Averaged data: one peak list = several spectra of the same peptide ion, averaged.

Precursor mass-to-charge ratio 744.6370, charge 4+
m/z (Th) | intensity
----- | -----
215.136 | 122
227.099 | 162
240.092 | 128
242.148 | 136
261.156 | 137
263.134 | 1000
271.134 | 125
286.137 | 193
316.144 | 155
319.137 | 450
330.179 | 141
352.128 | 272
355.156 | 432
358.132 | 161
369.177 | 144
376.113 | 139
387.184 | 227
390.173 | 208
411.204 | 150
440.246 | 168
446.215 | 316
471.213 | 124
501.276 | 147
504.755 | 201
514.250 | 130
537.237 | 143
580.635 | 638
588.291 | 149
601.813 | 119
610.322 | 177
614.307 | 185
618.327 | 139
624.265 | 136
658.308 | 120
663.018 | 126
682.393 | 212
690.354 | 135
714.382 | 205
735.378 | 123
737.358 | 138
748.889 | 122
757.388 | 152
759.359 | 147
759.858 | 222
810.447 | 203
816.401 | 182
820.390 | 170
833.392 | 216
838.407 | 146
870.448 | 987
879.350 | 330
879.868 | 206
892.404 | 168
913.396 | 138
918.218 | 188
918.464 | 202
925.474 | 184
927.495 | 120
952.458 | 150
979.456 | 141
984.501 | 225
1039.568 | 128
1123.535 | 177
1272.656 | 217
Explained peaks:
286.137 int AVD
316.144 int DLS
319.137 b3
355.156 int PEQ
387.184 int TAVD
390.173 b4
537.237 b5
580.635 y15 3+
618.327 y16 3+
624.265 b6
737.358 b7
748.889 y13-NH3 2+
810.447 y7
820.390 b8-H2O
838.407 b8
870.448 y15 2+
892.404 b9-NH3
918.464 y16-NH3 2+
925.474 y8
984.501 y17 2+
1123.535 b11
1272.656 y11
Candidate sequences:
#1 NGFAFSLTAVDLPEQLAYLDLSHNAIR	0.99
Bond coverage: 12 of 26
Order not shown by the fragments: N1-F3, A9-V10, P13-L16, A17-L19, L21-R27

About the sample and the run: The sample was sourced from Zea mays. Frag. method: CID.